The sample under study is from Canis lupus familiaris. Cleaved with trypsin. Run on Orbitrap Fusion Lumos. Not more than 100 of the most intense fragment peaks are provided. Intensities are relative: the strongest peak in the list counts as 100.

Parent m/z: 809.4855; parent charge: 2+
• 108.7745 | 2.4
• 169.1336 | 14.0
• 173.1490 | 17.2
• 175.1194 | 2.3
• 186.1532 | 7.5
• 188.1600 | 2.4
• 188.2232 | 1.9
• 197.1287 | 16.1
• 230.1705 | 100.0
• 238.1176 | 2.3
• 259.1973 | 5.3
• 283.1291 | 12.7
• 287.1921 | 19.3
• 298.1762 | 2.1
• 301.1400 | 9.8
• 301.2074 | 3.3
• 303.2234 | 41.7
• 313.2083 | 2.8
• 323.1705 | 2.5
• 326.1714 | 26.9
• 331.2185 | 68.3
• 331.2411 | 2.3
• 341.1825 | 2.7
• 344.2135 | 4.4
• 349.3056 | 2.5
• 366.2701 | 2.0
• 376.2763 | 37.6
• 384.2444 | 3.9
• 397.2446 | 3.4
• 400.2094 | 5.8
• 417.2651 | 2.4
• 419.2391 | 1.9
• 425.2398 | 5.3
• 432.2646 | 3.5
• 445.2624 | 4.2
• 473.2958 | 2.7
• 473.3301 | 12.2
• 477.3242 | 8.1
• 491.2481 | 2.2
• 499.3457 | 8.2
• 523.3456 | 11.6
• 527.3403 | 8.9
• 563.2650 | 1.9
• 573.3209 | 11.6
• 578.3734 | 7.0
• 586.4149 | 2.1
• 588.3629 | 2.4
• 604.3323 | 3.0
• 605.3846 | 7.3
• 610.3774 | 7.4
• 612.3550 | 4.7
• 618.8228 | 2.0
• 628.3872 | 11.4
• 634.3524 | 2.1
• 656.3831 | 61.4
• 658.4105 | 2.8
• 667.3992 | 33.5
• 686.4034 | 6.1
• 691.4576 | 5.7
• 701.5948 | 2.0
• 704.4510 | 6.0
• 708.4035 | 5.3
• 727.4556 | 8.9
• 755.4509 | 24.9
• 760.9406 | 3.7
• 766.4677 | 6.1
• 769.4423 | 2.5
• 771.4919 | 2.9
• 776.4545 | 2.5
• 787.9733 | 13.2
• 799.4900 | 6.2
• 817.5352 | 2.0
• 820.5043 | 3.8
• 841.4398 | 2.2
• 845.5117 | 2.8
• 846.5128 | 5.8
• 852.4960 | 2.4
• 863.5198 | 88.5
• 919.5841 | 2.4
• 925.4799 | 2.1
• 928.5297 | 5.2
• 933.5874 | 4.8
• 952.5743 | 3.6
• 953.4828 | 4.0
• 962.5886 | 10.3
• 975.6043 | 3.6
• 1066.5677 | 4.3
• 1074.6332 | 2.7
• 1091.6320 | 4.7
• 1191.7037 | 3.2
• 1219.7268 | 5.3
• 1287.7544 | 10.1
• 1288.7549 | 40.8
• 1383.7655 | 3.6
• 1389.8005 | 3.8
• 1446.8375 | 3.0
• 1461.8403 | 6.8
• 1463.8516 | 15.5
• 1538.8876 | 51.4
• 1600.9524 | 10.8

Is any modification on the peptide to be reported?
Yep: a TMT 6/10/11-plex tag on the N-terminus and a TMT 6/10/11-plex tag on K11.

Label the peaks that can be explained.
int PV-CO: 169.1336
int PV: 197.1287
intact tag: 230.1705
a1: 303.2234
int PVE: 326.1714
b1: 331.2185
int PVGS: 341.1825
y1: 376.2763
int PVEV: 425.2398
y6++: 432.2646
a3: 499.3457
y2: 523.3456
b3: 527.3403
y3: 610.3774
a4: 628.3872
b4: 656.3831
y4: 667.3992
a5: 727.4556
b5: 755.4509
y5: 766.4677
y6-H2O: 845.5117
y6: 863.5198
y7: 962.5886
y8: 1091.6320
y10: 1287.7544

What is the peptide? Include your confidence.
(+229.16)-TPVEVPVGSFK(+229.16)
Confidence: high

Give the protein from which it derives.
Plectin (PLEC, A0A8I3N0L9), residues 3316 to 3326.